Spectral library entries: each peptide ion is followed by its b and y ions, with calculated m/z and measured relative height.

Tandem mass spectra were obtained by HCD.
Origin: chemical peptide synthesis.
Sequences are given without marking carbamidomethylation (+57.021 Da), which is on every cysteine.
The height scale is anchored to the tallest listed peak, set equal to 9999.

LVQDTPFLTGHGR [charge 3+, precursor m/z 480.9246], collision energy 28
[175.119,1267] [y1+]
[185.103,282] [y3++]
[213.160,4929] [b2+]
[213.614,282] [y4++]
[232.140,1127] [y2+]
[264.138,1267] [y5++]
[320.680,563] [y6++]
[341.218,563] [b3+]
[369.199,986] [y3+]
[394.214,845] [y7++]
[426.221,4226] [y4+]
[442.741,9999] [y8++]
[456.245,282] [b4+]
[493.264,4648] [y9++]
[527.268,7885] [y5+]
[550.778,3098] [y10++]
[557.293,704] [b5+]
[614.807,7465] [y11++]
[633.828,1267] [b12++]
[640.353,4506] [y6+]
[654.346,282] [b6+]
[664.341,1549] [y12++]
[787.421,1549] [y7+]
[801.414,563] [b7+]
[884.474,9438] [y8+]
[985.521,1549] [y9+]
[1100.548,986] [y10+]

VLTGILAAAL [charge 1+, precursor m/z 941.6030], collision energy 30
[213.160,2500] [b2+]
[371.229,6801] [b4+]
[458.297,1200] [y5+]
[484.313,9999] [b5+]
[597.397,3401] [b6+]
[668.434,3999] [b7+]
[739.471,4799] [b8+]
[810.508,1700] [b9+]

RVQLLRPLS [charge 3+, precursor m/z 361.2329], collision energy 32
[106.050,6801] [y1+]
[256.177,7699] [b2+]
[316.187,2199] [y3+]
[383.756,4799] [b6++]
[384.235,9999] [b3+]
[432.282,1200] [b7++]
[472.288,6699] [y4+]
[497.319,3200] [b4+]
[585.372,5400] [y5+]
[610.404,1500] [b5+]
[698.456,1700] [y6+]

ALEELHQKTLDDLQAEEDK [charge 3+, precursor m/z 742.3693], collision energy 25
[147.113,1200] [y1+]
[185.128,4199] [b2+]
[262.140,2500] [y2+]
[314.171,1100] [b3+]
[391.182,1000] [y3+]
[443.214,1500] [b4+]
[475.259,500] [b8++]
[520.225,1300] [y4+]
[525.783,1700] [b9++]
[556.298,800] [b5+]
[582.325,1800] [b10++]
[588.275,400] [y10++]
[591.262,2900] [y5+]
[638.799,400] [y11++]
[639.838,3999] [b11++]
[693.357,1500] [b6+]
[697.352,3200] [b12++]
[702.846,1300] [y12++]
[719.321,2800] [y6+]
[753.894,1899] [b13++]
[766.876,1300] [y13++]
[817.923,1200] [b14++]
[821.415,1100] [b7+]
[832.405,2700] [y7+]
[835.405,5000] [y14++]
[853.441,800] [b15++]
[891.947,1999] [y15++]
[917.963,900] [b16++]
[947.432,3100] [y8+]
[949.510,800] [b8+]
[956.468,3000] [y16++]
[982.484,1200] [b17++]
[1020.990,9999] [y17++]
[1039.997,1400] [b18++]
[1050.558,200] [b9+]
[1062.459,5400] [y9+]
[1077.532,500] [y18++]
[1175.543,1600] [y10+]
[1276.590,1300] [y11+]
[1278.669,200] [b11+]
[1393.696,200] [b12+]
[1404.685,500] [y12+]
[1506.780,200] [b13+]
[1532.744,200] [y13+]

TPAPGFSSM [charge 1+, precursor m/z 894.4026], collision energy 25
[199.108,200] [b2+]
[270.145,200] [b3+]
[367.198,200] [b4+]
[424.219,200] [b5+]
[571.287,1000] [b6+]
[625.265,9999] [y6+]
[658.320,600] [b7+]
[696.302,1899] [y7+]
[745.352,300] [b8+]
[793.355,600] [y8+]

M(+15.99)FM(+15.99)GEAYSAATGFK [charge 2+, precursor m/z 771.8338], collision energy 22
[147.113,800] [y1+]
[294.181,400] [y2+]
[295.111,4299] [b2+]
[351.203,1999] [y3+]
[442.146,4799] [b3+]
[452.250,1800] [y4+]
[499.168,800] [b4+]
[523.287,1800] [y5+]
[594.325,1600] [y6+]
[624.782,2199] [y12++]
[628.211,3601] [b5+]
[681.357,4799] [y7+]
[698.316,1500] [y13++]
[699.248,2199] [b6+]
[844.420,4899] [y8+]
[862.311,1500] [b7+]
[915.457,7597] [y9+]
[1020.380,600] [b9+]
[1044.500,1999] [y10+]
[1091.417,800] [b10+]
[1101.521,9999] [y11+]
[1192.465,500] [b11+]
[1248.557,5898] [y12+]
[1395.625,500] [y13+]
[1396.555,500] [b13+]

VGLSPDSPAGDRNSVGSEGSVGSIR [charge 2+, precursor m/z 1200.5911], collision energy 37
[157.097,400] [b2+]
[175.119,2400] [y1+]
[270.181,300] [b3+]
[288.203,400] [y2+]
[357.213,400] [b4+]
[375.235,200] [y3+]
[432.257,700] [y4+]
[531.325,200] [y5+]
[569.293,100] [b6+]
[618.357,200] [y6+]
[656.325,100] [b7+]
[675.378,1899] [y7+]
[702.863,3401] [y14++]
[760.377,100] [y15++]
[788.887,200] [y16++]
[804.421,200] [y8+]
[872.932,700] [y18++]
[891.453,300] [y9+]
[916.448,9999] [y19++]
[948.474,1400] [y10+]
[996.463,100] [b11+]
[1022.488,400] [y21++]
[1047.543,600] [y11+]
[1066.004,100] [y22++]
[1134.575,700] [y12+]
[1152.564,200] [b12+]
[1248.618,700] [y13+]
[1353.639,100] [b14+]
[1404.719,200] [y14+]
[1725.804,200] [b18+]